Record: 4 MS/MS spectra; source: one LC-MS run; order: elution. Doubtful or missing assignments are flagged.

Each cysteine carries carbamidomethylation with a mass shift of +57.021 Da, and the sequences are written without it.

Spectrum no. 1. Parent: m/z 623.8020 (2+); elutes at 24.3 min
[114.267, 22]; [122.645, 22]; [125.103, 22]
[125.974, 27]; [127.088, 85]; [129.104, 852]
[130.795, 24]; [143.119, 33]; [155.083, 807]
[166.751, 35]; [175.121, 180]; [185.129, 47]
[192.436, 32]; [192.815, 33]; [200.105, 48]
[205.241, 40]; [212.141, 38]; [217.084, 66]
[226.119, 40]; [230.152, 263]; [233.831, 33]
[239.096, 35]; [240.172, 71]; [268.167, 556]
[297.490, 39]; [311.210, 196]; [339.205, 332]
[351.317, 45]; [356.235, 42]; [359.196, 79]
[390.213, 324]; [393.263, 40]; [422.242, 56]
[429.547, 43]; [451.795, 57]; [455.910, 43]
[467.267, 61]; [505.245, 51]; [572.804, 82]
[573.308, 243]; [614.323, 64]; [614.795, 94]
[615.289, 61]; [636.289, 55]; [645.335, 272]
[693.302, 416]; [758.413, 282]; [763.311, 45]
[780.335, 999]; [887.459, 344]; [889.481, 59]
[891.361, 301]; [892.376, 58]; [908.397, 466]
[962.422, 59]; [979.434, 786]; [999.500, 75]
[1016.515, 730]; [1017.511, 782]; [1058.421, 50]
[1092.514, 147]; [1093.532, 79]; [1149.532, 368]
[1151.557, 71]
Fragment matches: 780.335 y7, 155.083 b2, 979.434 y9, 268.167 b3, 908.397 y8, 693.302 y6, 1149.532 y11, 339.205 b4, 390.213 y3, 891.361 y8-NH3, 311.210 a4, 175.121 y1, 1092.514 y10, 614.795 prec-H2O(2+), 127.088 a2, 240.172 a3, 615.289 prec-NH3(2+), 467.267 b5, 962.422 y9-NH3, 636.289 y5, 505.245 y4, 200.105 internal AQ, 185.129 internal LA, 763.311 y7-NH3
Peptide call: PGLAQSGMDQSR
How sure: 99%
PTMs: none
Molecular formula: C49H83N17O19S
Cleavages seen: 10 of 11
Species: Homo sapiens
Observed mass: 1245.589 Da
Order not fixed by the main ion series: Q10-S11

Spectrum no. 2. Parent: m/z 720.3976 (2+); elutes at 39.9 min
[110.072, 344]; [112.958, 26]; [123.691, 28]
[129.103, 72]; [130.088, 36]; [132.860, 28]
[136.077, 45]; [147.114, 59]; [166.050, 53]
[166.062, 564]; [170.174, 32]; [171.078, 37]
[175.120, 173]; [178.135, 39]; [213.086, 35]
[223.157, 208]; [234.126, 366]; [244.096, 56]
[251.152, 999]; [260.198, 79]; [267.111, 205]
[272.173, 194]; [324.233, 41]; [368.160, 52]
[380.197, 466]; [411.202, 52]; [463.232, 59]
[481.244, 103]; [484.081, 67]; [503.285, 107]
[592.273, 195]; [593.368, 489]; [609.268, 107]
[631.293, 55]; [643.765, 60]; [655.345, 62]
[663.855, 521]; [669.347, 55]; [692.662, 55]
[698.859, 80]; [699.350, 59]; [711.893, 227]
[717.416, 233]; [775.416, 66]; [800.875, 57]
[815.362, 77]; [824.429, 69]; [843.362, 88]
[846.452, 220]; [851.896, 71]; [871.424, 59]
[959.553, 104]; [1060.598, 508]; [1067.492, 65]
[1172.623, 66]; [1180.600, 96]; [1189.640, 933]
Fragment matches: 251.152 b2, 1189.640 y10, 663.855 y11(2+), 1060.598 y9, 380.197 b3, 110.072 imm(H), 717.416 y6, 711.893 prec-NH3(2+), 846.452 y7, 223.157 a2, 267.111 internal HE, 503.285 y4, 959.553 y8, 481.244 b4, 1180.600 b10, 260.198 y2, 129.103 y1-H2O, 824.429 b7, 1172.623 y10-NH3, 655.345 y11-NH3(2+), 147.114 y1, 463.232 b4-H2O, 244.096 internal NQ[+0.9840], 368.160 internal HET, 130.088 y1-NH3
Peptide call: IHETIETINQ[+0.9840]LK
How sure: 75%
Other possibilities: IHETIETIN[+0.9840]QLK (prob. 20%)
Species: Homo sapiens
Observed mass: 1438.781 Da

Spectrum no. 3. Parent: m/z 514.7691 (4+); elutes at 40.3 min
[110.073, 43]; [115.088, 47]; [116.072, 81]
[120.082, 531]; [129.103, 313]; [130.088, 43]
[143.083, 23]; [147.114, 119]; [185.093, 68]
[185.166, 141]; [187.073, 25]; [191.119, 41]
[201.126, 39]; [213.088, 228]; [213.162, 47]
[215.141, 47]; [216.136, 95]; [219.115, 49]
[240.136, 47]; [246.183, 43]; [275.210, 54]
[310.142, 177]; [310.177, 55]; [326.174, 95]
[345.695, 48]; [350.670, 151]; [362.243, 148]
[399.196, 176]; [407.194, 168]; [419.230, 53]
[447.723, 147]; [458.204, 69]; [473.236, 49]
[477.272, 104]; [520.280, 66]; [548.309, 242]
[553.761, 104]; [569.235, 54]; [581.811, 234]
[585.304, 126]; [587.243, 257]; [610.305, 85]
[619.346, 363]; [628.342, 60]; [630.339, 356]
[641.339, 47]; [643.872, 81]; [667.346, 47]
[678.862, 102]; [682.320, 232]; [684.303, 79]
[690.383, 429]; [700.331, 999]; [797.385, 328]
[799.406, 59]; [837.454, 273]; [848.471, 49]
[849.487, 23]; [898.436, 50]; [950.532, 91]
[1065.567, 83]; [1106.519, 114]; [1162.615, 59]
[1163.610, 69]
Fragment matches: 700.331 b6, 120.082 imm(F), 690.383 y7, 619.346 y6, 630.339 y12(2+), 797.385 b7, 129.103 y1-H2O, 837.454 y8, 548.309 y5, 581.811 y11(2+), 682.320 b6-H2O, 213.088 internal DP, 310.142 internal DPP, 399.196 b7(2+), 407.194 internal DPPP, 350.670 b6(2+), 362.243 y3, 447.723 b8(2+), 585.304 b5, 147.114 y1, 1106.519 b10, 553.761 b10(2+), 477.272 y4, 678.862 y13(2+), 326.174 internal PDI, 216.136 internal SK, 950.532 y9, 610.305 b11(2+), 1065.567 y10, 458.204 internal RGED, 1163.610 y11 M+1, 185.093 internal DP-CO, 520.280 internal PPPDI, 1162.615 y11, 310.177 y6(2+), 275.210 y2, 419.230 y8(2+), 219.115 internal FA, 345.695 y7(2+), 215.141 a2, 667.346 internal PPPDIF, 115.088 internal AA-CO, 130.088 y1-NH3, 191.119 b3-H2O(2+), 187.073 internal GE, 143.083 internal AA
Peptide call: IERGEDPPPDIFAAADSKK
How sure: 99%
PTMs: none
Molecular formula: C90H142N24O31
Cleavages seen: 14 of 18
Species: Homo sapiens
Observed mass: 2055.047 Da
Order not fixed by the main ion series: I1-E5

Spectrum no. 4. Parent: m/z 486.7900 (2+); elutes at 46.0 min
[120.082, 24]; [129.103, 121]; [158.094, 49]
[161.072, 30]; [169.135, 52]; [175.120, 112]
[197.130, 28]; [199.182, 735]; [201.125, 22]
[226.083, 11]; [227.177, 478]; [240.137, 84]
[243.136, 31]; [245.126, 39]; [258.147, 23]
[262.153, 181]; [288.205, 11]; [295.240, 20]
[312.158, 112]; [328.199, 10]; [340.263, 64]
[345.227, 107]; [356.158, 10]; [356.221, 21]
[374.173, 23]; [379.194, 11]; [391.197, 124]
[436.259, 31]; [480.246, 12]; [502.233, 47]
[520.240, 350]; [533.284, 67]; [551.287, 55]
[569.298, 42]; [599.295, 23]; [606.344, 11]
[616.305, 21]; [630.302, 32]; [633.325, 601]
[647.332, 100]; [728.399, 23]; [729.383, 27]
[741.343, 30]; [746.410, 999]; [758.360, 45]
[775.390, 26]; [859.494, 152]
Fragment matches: 746.410 y6, 199.182 a2, 633.325 y5, 227.177 b2, 520.240 y4, 262.153 y2, 859.494 y7, 391.197 y3, 175.120 y1, 340.263 b3, 158.094 y1-NH3, 502.233 y4-H2O, 245.126 y2-NH3, 243.136 internal LE, 729.383 y6-NH3, 728.399 y6-H2O, 374.173 y3-NH3, 356.221 internal LLE
Peptide call: LLLLEESR
How sure: 90%
PTMs: none
Molecular formula: C43H77N11O14
Cleavages seen: 7 of 7
Species: Homo sapiens
Observed mass: 971.565 Da
Order not fixed by the main ion series: none

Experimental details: Sample source (organism): Homo sapiens. Protease: trypsin. The spectra were recorded with HCD fragmentation.